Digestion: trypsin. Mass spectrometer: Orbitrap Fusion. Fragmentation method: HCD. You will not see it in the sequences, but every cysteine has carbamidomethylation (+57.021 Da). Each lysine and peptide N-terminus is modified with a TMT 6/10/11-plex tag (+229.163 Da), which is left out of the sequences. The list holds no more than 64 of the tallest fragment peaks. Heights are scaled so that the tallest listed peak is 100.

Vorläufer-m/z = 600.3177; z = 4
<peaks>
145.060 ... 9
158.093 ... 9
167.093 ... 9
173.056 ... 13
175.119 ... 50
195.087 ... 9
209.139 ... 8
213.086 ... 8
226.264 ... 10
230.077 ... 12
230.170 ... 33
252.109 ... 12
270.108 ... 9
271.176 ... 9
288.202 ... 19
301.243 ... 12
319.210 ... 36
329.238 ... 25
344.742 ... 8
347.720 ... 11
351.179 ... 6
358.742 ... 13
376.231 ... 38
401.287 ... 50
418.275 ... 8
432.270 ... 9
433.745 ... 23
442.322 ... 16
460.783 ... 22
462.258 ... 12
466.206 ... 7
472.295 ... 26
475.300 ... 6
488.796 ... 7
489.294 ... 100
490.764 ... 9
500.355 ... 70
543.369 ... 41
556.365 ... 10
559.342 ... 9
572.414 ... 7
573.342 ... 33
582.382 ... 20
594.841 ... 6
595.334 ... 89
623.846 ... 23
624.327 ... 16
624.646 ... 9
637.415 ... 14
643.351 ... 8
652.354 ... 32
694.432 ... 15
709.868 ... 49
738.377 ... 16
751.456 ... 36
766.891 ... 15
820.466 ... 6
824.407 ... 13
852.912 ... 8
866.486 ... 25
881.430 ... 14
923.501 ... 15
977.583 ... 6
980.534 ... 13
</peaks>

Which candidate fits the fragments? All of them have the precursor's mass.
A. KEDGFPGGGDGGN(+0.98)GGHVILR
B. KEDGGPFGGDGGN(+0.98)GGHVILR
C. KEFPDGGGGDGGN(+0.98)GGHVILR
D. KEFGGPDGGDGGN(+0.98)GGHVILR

D (KEFGGPDGGDGGN(+0.98)GGHVILR).

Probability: 99%
Ion assignments:
m/z 175.119: y1
m/z 288.202: y2
m/z 401.287: y3
m/z 500.355: y4
m/z 637.415: y5
m/z 319.210: y5^2
m/z 694.432: y6
m/z 347.720: y6^2
m/z 751.456: y7
m/z 376.231: y7^2
m/z 866.486: y8
m/z 433.745: y8^2
m/z 923.501: y9
m/z 462.258: y9^2
m/z 980.534: y10
m/z 490.764: y10^2
m/z 358.742: b2^2
m/z 432.270: b3^2
m/z 460.783: b4^2
m/z 977.583: b5
m/z 489.294: b5^2
m/z 595.334: b7^2
m/z 623.846: b8^2
m/z 652.354: b9^2
m/z 709.868: b10^2
m/z 738.377: b11^2
m/z 766.891: b12^2
m/z 824.407: b13^2
m/z 852.912: b14^2
m/z 881.430: b15^2
m/z 158.093: y1-NH3
m/z 271.176: y2-NH3
m/z 643.351: b9-H2O^2
m/z 145.060: internal DG-CO
m/z 167.093: internal GH-CO
m/z 173.056: internal DG
m/z 195.087: internal GH
m/z 213.086: internal PD
m/z 230.077: internal DGG
m/z 252.109: internal GGH
m/z 270.108: internal GPD
m/z 351.179: internal GGHV
m/z 230.170: intact tag